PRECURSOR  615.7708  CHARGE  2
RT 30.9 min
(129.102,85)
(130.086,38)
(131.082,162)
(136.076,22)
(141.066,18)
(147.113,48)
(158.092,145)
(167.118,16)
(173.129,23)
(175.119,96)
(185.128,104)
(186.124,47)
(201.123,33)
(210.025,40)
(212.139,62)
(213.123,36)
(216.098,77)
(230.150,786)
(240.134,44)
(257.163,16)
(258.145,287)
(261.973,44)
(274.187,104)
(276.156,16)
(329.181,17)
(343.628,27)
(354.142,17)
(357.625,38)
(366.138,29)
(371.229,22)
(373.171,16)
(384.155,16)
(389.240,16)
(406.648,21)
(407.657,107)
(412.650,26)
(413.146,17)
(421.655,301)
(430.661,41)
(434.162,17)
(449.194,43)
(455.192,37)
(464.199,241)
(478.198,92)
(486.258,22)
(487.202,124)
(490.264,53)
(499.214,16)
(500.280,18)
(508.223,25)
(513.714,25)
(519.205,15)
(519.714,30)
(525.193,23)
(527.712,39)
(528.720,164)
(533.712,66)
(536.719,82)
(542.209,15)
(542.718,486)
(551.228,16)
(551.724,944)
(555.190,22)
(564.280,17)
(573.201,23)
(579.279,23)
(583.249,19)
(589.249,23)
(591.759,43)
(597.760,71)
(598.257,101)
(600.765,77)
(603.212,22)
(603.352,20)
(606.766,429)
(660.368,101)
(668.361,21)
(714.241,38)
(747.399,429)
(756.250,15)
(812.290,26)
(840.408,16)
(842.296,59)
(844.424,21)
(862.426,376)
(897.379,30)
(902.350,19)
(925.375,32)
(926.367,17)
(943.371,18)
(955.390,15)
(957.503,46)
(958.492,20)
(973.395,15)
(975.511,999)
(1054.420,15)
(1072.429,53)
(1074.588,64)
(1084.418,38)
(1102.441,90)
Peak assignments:
mz,ion
129.10,y(1)-H2O
130.09,y(1)-NH3
147.11,y(1)
216.10,b(2)
258.15,y(2)-H2O
276.16,y(2)
329.18,b(3)
371.23,y(3)-H2O
389.24,y(3)
499.21,y(8)-H2O^2+
500.28,y(4)-NH3
508.22,y(8)^2+
606.77,precursor-H2O^2+
714.24,b(6)
842.30,b(7)
902.35,y(7)
955.39,b(8)
1084.42,b(9)
Proposed sequence: SQISMEQLEK with a calcium ion in place of two protons (+37.947 Da) (unlocalised)
Posterior probability: 30%

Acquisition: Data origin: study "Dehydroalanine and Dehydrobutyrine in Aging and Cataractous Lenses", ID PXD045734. The sample is from Homo sapiens. The sample: material: lens fiber cells; extract: urea-insoluble fraction. The protease here was trypsin. Fragmentation: HCD; instrument: Q Exactive.